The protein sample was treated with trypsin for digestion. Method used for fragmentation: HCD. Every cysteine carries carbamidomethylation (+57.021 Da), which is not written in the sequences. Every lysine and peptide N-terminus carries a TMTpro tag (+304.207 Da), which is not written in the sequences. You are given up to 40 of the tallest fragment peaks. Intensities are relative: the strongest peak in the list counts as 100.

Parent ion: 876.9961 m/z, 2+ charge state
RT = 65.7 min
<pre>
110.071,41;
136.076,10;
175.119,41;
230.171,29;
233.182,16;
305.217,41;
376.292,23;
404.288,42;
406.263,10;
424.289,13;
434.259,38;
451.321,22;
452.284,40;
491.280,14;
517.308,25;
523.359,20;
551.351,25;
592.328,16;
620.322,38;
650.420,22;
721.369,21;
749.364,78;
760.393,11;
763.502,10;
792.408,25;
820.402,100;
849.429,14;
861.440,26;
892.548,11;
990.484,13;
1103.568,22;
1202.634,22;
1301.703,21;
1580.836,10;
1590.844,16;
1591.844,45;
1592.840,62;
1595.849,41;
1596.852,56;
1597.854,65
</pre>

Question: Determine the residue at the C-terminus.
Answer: Arginine, symbol R.

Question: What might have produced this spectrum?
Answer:
  FVVLETGGEAGITR 99%

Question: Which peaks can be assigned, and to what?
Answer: 175.119 -> y1; 305.217 -> tag ion; 424.289 -> a1; 452.284 -> b1; 517.308 -> y5; 523.359 -> a2; 551.351 -> b2; 650.420 -> b3; 760.393 -> y8; 763.502 -> b4; 861.440 -> y9; 892.548 -> b5; 990.484 -> y10; 1103.568 -> y11; 1202.634 -> y12; 1301.703 -> y13

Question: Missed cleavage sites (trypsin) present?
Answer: No.

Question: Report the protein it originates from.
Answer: Zinc finger CCCH-type antiviral protein 1 (ZC3HAV1, Q7Z2W4), residues 49 to 62.

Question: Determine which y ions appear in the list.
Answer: y1, y5, y8, y9, y10, y11, y12 and y13.

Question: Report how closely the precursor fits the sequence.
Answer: Calc. m/z 876.9944, error +1.9 ppm.